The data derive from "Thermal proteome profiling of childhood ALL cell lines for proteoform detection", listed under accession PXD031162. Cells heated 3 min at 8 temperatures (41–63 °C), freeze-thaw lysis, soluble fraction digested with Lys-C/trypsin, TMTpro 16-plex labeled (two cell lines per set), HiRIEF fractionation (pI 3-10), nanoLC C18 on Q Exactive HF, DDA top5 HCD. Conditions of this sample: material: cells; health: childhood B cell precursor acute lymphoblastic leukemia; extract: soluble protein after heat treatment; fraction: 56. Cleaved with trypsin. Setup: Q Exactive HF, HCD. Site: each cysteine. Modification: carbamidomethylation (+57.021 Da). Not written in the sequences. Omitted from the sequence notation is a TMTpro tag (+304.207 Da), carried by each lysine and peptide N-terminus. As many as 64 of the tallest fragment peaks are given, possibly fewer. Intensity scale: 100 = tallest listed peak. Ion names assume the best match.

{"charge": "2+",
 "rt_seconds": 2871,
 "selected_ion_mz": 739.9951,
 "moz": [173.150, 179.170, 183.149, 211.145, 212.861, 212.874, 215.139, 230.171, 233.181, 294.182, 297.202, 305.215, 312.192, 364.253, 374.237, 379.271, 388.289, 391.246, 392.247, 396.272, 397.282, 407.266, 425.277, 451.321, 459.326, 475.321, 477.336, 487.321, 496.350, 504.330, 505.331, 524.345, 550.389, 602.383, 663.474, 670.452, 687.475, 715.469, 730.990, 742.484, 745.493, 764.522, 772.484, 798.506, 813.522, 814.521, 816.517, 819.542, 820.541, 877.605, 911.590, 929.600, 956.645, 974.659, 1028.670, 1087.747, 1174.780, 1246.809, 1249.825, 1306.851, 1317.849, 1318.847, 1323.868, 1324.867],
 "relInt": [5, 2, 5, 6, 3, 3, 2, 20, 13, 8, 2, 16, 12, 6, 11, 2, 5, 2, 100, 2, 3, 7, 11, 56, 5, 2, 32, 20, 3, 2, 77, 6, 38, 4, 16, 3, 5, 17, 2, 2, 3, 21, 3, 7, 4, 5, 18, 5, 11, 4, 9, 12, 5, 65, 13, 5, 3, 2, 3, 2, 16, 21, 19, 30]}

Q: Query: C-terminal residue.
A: Lysine, i.e. K.

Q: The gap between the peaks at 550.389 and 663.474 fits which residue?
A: Gap of 113.085 observed, consistent with residue mass 113.084 for leucine or isoleucine (L/I).

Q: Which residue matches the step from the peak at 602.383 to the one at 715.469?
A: The gap equals 113.086 and corresponds to leucine or isoleucine (L/I), which has a residue mass of 113.084.

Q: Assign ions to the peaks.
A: 392.247 is b1, 505.331 is b2, 974.659 is y6, 451.321 is y1, 550.389 is y2, 477.336 is a2, 764.522 is y4, 487.321 is b2-H2O, 816.517 is b5, 715.469 is b4, 305.215 is intact tag, 663.474 is y3, 1028.670 is b7, 929.600 is b6, 312.192 is internal PLT, 425.277 is internal IPLT, 911.590 is b6-H2O, 294.182 is internal PLT-H2O, 798.506 is b5-H2O, 364.253 is a1, 211.145 is internal IP, 524.345 is internal PLTIV, 1087.747 is y7, 183.149 is internal IP-CO, 687.475 is a4, 956.645 is y6-H2O, 877.605 is y5, 602.383 is b3, 215.139 is internal LT, 730.990 is prec-H2O^2

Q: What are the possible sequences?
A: {"SIPLTIVK": "high"}

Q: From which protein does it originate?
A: Arginine--tRNA ligase, cytoplasmic (RARS1, P54136), residues 370 to 377.